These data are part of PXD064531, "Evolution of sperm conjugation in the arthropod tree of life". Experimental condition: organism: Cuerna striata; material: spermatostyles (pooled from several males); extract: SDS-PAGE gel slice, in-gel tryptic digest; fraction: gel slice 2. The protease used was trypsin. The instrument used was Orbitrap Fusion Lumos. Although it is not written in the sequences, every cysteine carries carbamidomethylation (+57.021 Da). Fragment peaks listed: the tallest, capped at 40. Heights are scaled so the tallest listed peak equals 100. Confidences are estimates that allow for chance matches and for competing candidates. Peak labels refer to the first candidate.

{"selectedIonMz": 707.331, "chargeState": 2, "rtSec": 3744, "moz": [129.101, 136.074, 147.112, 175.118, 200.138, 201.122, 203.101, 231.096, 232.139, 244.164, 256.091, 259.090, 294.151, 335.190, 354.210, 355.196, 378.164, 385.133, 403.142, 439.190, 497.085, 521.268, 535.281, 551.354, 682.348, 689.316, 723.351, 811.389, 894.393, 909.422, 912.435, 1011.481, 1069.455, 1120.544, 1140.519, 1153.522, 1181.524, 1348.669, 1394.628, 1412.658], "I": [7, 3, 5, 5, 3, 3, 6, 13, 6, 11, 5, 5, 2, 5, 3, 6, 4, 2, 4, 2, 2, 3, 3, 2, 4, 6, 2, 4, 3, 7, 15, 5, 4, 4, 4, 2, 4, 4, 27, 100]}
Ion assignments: 147.11 (y1 +K), 244.16 (y2 +P), 535.28 (y4 +YQ), 682.35 (y5 +F), 811.39 (y6 +E), 912.44 (y7 +T), 403.14 (b4), 129.10 (y1-18), 354.21 (y3-18), 355.20 (y3-17), 256.09 (b3-18), 385.13 (b4-18), 378.16 (internal TEF), 439.19 (internal FYQ), 136.07 (immonium Y)
Best hit: GSEEVTEFYQPK
ID confidence: high
Competing matches: n/a
Mods: none
Monoisotopic mass: 1412.6460 Da
Explained intensity: 26%
Protein: DM10 domain-containing protein (g.18644, A0A1B6FPJ2)
Precursor neutral mass: 1412.647 Da